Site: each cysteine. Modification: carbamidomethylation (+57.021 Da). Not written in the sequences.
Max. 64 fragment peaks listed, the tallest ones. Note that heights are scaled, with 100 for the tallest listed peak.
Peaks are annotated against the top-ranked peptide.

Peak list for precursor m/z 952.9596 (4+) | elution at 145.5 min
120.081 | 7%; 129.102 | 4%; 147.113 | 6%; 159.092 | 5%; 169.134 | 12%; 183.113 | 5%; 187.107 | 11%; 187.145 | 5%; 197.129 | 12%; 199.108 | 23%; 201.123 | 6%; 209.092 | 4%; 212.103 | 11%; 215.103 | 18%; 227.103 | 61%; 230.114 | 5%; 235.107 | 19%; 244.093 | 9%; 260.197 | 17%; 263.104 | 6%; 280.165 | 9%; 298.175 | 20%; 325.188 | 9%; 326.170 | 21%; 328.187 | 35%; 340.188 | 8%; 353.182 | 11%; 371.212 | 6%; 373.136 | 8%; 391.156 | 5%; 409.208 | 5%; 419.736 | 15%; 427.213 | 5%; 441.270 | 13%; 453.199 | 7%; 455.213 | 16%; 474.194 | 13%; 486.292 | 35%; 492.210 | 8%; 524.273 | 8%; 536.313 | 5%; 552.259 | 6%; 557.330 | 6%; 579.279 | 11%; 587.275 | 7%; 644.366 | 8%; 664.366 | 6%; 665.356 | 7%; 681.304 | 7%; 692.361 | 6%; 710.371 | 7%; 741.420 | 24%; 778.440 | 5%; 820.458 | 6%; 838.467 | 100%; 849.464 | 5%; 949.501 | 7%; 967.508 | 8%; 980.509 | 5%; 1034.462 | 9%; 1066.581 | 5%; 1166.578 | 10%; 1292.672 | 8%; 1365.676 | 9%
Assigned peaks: y1 (147.113), y2 (260.197), y4 (486.292), y5 (557.330), y6 (644.366), y7 (741.420), y7²⁺ (371.212), y8 (838.467), y8²⁺ (419.736), y9 (967.508), y10 (1066.581), y12 (1292.672), b2 (263.104), b3 (391.156), b4 (492.210), b8 (1034.462), y1-H2O (129.102), y8-H2O (820.458), y9-H2O (949.501), b4-H2O (474.194), b5-H2O (587.275), a2 (235.107), internal PV-CO (169.134), internal VT-H2O (183.113), internal PV (197.129), internal TP (199.108), internal VT (201.123), internal EP-H2O (209.092), internal QT-H2O (212.103), internal EP (227.103), internal QT (230.114), internal EN (244.093), internal PVT-H2O (280.165), internal PVT (298.175), internal EPV (326.170), internal PEL (340.188), internal PPSA (353.182), internal PEPE (453.199), internal EEPV (455.213), internal PVTPE (524.273), internal PPSAPE (579.279), immonium F (120.081), immonium W (159.092)
Putative IDs:
1. DFQTLENWMLQTLN(+0.98)EEPVTPEPEVEPPSAPELK - uncertain, 50%
2. DFQTLENWMLQ(+0.98)TLNEEPVTPEPEVEPPSAPELK - outside chance, 30%
The peaks do not settle the modification site.

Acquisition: The sample was prepared from Homo sapiens. Quiescent primary human fibroblasts were switched to isotopically labeled amino acid medium to check that the precursor amino acid pool is fully labeled before the first time point of a protein turnover study. Wild-type cells were collected at several times after the switch to follow the isotopic labeling of peptides. Conditions of this sample: strain: primary fibroblasts; material: cell pellet; genotype: wild type; time: 0 days of labeling; growth state: confluent quiescent. The digestion used trypsin. Acquired with HCD fragmentation.